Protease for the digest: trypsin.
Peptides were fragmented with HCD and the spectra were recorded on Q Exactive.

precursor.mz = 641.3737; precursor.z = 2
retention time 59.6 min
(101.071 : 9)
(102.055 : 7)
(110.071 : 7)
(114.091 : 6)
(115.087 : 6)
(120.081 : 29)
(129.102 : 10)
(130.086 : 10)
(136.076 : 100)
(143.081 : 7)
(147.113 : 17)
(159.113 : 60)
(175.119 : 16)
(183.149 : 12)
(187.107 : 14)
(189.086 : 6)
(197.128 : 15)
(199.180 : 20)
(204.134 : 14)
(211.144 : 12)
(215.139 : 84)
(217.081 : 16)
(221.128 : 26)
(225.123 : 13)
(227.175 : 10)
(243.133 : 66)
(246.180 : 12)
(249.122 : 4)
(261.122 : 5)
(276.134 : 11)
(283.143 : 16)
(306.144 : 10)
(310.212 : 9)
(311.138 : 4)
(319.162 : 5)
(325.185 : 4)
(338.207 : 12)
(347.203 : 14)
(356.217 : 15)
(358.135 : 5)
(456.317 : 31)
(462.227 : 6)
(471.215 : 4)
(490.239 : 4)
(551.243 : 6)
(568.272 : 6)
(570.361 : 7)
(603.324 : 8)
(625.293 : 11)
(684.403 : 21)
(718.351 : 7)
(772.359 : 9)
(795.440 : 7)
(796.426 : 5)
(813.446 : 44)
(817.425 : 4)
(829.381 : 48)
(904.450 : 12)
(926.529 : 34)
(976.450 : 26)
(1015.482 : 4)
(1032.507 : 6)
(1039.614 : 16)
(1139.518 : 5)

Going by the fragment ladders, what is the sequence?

From precursor m/z 641.3737 and charge 2+, the neutral mass comes to 1280.733 Da.

y ladder from the C-terminus, baseline water + proton = 19.018:
y1 147.113: +128.095 = K
y2 246.180: +99.067 = V
y4 456.317: +210.137 = perhaps L/I + P (order unknown)
y5 570.361: +114.044 = N
y6 684.403: +114.042 = N
y7 813.446: +129.043 = E
y8 926.529: +113.083 = L/I
y9 1039.614: +113.085 = L/I
Gap from the last y ion to MH+: 242.13 = perhaps E + L/I, or K + N (order unknown)

b series from the N-terminal end, starting value H+ (1.007):
b2 243.133: +242.126 = perhaps E + L/I, or K + N (order unknown)
b3 356.217: +113.084 = L/I

Partial sequence: [242.126]LLENN[210.137]VK. Read L as L or I.

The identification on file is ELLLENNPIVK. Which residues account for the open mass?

The gap of 242.126 is EL, calculated 242.127.
The gap of 210.137 is PI, calculated 210.137.
Whole peptide: calculated 1280.734 Da, measured 1280.733.

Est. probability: 0.99
Peak identities: [(102.055, "a1"), (129.102, "y1-H2O"), (130.086, "y1-NH3"), (147.113, "y1"), (215.139, "a2"), (225.123, "b2-H2O"), (243.133, "b2"), (246.180, "y2"), (310.212, "int(PIV)"), (325.185, "int(NPI)"), (338.207, "b3-H2O"), (356.217, "b3"), (358.135, "int(ENN)"), (456.317, "y4"), (570.361, "y5"), (684.403, "y6"), (795.440, "y7-H2O"), (813.446, "y7"), (926.529, "y8"), (1039.614, "y9")]